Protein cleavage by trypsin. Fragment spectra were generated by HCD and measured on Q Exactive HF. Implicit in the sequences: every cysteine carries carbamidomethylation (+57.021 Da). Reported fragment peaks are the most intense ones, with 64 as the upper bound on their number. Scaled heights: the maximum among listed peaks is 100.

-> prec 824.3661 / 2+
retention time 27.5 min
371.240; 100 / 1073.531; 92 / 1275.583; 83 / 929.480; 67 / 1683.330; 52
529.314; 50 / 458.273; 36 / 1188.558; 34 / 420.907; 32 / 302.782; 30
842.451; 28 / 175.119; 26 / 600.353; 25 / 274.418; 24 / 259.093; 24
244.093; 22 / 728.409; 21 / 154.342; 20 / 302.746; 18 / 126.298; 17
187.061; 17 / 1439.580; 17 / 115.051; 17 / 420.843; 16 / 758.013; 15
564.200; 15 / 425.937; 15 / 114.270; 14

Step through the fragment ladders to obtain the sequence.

The precursor at m/z 824.3661, charge 2+, has a neutral mass of 1646.718 Da.

y ions read from the C-terminal end; the starting point is water plus a proton (19.018):
y1 175.119: +156.101 = R
y3 371.240: +196.121 = tentatively P + V, order unknown
y4 458.273: +87.033 = S
y5 529.314: +71.041 = A
y6 600.353: +71.039 = A
y7 728.409: +128.056 = Q
y8 842.451: +114.042 = N
y9 929.480: +87.029 = S
y11 1073.531: +144.051 = tentatively G + S, order unknown
y12 1188.558: +115.027 = D
y13 1275.583: +87.025 = S
Beyond the last y ion, up to the whole peptide (MH+): 372.14 = tentatively W + W

b series (read from the N-terminus; start 1.007, a proton):
b 115.051: +114.044 = tentatively N, or G + G
b 244.093: +129.042 = E

Between the cleavages of b 244.093 and y 1275.583, by the precursor mass: 129.06 = E

These singly charged ions give only part of the sequence: (114.044 Da)EESD(144.051 Da)SNQAAS(196.121 Da)R.

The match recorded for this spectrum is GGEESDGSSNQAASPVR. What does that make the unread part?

- GG: calculated 114.043, observed 114.044
- GS: calculated 144.053, observed 144.051
- PV: calculated 196.121, observed 196.121
Calculated mass 1646.713 Da; observed 1646.718 Da.

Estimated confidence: 0.99
Fragment assignments:
115.051  b2
175.119  y1
244.093  b3
259.093  internal-EE
371.240  y3
458.273  y4
529.314  y5
600.353  y6
728.409  y7
842.451  y8
929.480  y9
1073.531  y11
1188.558  y12
1275.583  y13